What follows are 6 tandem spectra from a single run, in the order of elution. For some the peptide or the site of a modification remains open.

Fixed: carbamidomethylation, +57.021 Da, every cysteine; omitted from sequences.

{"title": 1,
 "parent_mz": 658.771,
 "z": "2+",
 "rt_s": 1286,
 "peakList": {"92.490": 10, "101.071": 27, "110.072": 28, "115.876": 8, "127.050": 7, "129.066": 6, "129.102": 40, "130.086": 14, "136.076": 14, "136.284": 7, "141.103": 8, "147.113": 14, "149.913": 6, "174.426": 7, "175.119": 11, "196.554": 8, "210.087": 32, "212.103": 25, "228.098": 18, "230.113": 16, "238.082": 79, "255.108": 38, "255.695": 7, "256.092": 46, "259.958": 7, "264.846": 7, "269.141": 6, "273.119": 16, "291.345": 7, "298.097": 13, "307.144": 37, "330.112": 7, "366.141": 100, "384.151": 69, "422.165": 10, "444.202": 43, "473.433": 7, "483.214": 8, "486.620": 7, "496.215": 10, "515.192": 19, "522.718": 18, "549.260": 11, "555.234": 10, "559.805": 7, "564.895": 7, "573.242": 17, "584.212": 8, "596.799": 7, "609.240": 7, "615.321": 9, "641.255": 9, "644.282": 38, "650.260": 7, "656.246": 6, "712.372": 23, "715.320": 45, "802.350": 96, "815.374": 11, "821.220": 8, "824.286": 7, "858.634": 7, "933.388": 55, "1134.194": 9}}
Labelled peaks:
- imm(H), 110.07
- y1-H2O, 129.10
- y1-NH3, 130.09
- y1, 147.11
- int(SAA-H2O), 212.10
- int(SAA), 230.11
- b3-H2O, 255.11
- b3-NH3, 256.09
- b3, 273.12
- int(HC), 298.10
- y2, 307.14
- int(Q(-nh3)MS), 330.11
- b4-H2O, 366.14
- b4, 384.15
- y3, 444.20
- b5, 515.19
- y9++, 522.72
- y4-H2O, 555.23
- y4, 573.24
- b6-H2O, 584.21
- y5, 644.28
- prec-NH3++, 650.26
- y6, 715.32
- y7, 802.35
- y8, 933.39
Suggested sequence: GNTQ(-nh3)MSAAEHCK (confidence 70%)

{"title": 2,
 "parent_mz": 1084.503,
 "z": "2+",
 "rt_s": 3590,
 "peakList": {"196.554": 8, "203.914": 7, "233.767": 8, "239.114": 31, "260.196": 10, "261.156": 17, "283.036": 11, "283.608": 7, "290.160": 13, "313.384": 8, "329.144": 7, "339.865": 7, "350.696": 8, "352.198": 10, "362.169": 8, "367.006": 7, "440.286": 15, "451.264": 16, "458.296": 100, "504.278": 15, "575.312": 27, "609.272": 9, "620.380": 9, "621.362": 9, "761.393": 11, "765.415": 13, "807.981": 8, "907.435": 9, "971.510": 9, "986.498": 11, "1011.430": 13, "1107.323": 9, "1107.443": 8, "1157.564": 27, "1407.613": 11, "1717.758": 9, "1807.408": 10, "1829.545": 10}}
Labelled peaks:
- b2, 239.11
- y2, 261.16
- b3, 352.20
- b4, 451.26
- y5, 504.28
- y6, 575.31
- y7, 761.39
- y10, 986.50
- b9, 1011.43
- y12, 1157.56
- b14, 1407.61
- y17, 1717.76
Suggested sequence: HTIVDENSN(deam)GNGPAWASGVNK (confidence 85%)

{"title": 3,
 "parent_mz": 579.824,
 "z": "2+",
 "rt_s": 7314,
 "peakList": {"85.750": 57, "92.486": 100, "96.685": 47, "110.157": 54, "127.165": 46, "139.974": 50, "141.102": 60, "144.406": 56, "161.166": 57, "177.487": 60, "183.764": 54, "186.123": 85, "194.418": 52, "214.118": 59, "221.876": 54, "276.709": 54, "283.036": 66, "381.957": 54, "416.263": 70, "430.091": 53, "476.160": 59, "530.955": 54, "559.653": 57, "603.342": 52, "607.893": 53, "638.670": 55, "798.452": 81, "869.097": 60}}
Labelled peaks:
- a2, 186.12
- b2, 214.12
- y4, 416.26
- y7, 798.45
Suggested sequence: NVFPVWALGR (confidence 70%)

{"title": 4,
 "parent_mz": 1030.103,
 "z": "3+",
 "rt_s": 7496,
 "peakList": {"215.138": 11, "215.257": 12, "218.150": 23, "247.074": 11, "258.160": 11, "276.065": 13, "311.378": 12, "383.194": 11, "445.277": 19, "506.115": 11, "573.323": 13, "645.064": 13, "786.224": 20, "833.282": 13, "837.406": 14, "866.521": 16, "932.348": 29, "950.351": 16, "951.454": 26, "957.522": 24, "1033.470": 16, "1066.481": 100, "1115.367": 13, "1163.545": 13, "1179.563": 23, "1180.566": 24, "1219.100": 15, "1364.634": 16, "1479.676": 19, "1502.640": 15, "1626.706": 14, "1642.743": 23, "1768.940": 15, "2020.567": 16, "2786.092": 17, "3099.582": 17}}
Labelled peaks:
- b2, 215.14
- y2, 218.15
- int(DC), 276.07
- y4, 445.28
- int(DCDD), 506.12
- y7, 837.41
- y8, 951.45
- y9, 1066.48
- y10, 1179.56
- y10 isotope, 1180.57
- y12, 1364.63
- y13, 1479.68
- y14, 1642.74
Suggested sequence: TLDCDDM(ox)VYCGVYDNALDNDNYNLAK with an M+1 precursor (confidence 90%)

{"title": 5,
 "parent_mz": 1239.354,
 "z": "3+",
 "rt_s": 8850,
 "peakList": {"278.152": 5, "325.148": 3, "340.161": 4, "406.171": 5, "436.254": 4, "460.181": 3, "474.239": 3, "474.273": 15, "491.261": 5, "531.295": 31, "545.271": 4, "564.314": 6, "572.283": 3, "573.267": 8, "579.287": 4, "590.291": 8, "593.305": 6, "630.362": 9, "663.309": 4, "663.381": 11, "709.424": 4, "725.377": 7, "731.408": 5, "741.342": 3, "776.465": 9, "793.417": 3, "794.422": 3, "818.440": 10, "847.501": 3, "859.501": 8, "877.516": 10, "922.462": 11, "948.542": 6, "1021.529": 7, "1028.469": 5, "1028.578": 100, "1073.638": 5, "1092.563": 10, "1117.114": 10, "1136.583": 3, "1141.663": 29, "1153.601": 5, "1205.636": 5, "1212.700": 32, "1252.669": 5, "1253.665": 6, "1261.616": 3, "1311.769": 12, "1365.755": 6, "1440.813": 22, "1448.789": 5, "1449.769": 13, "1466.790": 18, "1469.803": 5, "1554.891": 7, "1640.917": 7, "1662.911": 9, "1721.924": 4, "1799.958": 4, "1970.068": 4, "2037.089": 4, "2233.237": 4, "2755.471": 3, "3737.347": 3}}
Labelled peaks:
- y2, 278.15
- int(PNQ), 340.16
- b4, 406.17
- int(PAGPL), 436.25
- y4, 474.27
- y5, 531.30
- int(PAGPLQ), 564.31
- b6-H2O, 572.28
- b6-NH3, 573.27
- b6, 590.29
- y6, 630.36
- y7, 731.41
- y8, 818.44
- y10, 1028.58
- b12-NH3, 1136.58
- y11, 1141.66
- b12, 1153.60
- y12, 1212.70
- b13, 1252.67
- b13 isotope, 1253.67
- y13, 1311.77
- b14, 1365.76
- y14, 1440.81
- b15-H2O, 1448.79
- b15-NH3, 1449.77
- b15, 1466.79
- y16, 1640.92
- y20, 2037.09
Suggested sequence: NSFGLAPAGPLQVLTP(ox)VGPNQSIEVALPLSTVGPVMK with an M+1 precursor (confidence 55%); alternatively NSFGLAPAGPLQVLTPVGP(ox)NQSIEVALPLSTVGPVMK with an M+1 precursor (confidence 35%)

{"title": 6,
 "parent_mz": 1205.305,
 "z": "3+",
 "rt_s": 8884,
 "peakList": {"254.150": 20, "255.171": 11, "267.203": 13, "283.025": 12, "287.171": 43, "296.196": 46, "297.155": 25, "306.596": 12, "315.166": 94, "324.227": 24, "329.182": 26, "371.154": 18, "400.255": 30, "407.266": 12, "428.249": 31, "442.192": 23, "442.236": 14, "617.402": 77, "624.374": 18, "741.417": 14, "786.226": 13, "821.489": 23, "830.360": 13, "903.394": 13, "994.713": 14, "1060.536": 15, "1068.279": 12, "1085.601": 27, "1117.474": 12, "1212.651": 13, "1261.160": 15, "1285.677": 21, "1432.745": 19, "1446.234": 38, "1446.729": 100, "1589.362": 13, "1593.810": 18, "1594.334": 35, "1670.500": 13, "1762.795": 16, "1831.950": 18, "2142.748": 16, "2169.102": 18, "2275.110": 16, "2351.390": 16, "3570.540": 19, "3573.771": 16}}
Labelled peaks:
- b3-H2O, 254.15
- int(VPV), 296.20
- int(SAGV), 315.17
- int(PII), 324.23
- b4, 329.18
- int(PGTD), 371.15
- a5, 400.26
- y3, 407.27
- b5, 428.25
- int(PGTDA), 442.19
- y5, 617.40
- b7, 624.37
- y7, 821.49
- y9, 1085.60
- y23++, 1261.16
- y11, 1285.68
- y12, 1432.75
- y27++, 1446.23
- y27++ isotope, 1446.73
- y30++, 1593.81
- y16, 1831.95
- y19, 2169.10
Suggested sequence: ISAGVPVVPGTDAPIASLHEAQAFAETYGFPIIFK (confidence 90%)

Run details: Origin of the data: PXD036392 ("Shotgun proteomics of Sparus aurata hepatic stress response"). Organism of origin: Sparus aurata. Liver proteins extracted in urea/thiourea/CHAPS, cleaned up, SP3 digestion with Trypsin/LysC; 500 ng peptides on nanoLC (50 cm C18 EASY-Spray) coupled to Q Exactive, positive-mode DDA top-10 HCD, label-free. Protease used: trypsin. Mass spectrometer used: Q Exactive.